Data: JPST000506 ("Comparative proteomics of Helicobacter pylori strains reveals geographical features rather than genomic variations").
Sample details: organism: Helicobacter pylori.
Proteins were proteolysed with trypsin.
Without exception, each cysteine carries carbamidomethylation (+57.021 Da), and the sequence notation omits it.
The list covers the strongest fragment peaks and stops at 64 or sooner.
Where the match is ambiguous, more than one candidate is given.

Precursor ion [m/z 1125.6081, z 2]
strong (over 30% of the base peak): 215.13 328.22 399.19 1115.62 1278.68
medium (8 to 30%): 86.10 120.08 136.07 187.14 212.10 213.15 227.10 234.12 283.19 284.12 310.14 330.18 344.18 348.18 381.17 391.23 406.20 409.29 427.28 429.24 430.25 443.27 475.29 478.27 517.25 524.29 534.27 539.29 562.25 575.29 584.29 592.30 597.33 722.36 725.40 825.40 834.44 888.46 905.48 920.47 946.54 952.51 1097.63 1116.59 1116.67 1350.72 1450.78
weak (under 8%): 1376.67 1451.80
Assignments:
- 391.23: y3
- 478.27: y4
- 592.30: y5
- 834.44: y7
- 905.48: y8
- 1115.62: y10
- 1278.68: y11
- 1450.78: y13
- 575.29: y5-17
- 888.46: y8-17
- 1097.63: y10-18
- 409.29: b4-18
- 1116.59: precursor-18^2
- 399.19: int(PETA)
- 120.08: immonium F
Best match: TLIVFPETAYPIALENSPFK
P(correct): 0.90
Molecular formula: C108H164N22O30
Precursor error: +1.5 ppm
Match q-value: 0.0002
Source protein: Apolipoprotein N-acyltransferase (lnt, O24982)
Location: 236-255
Species: Helicobacter pylori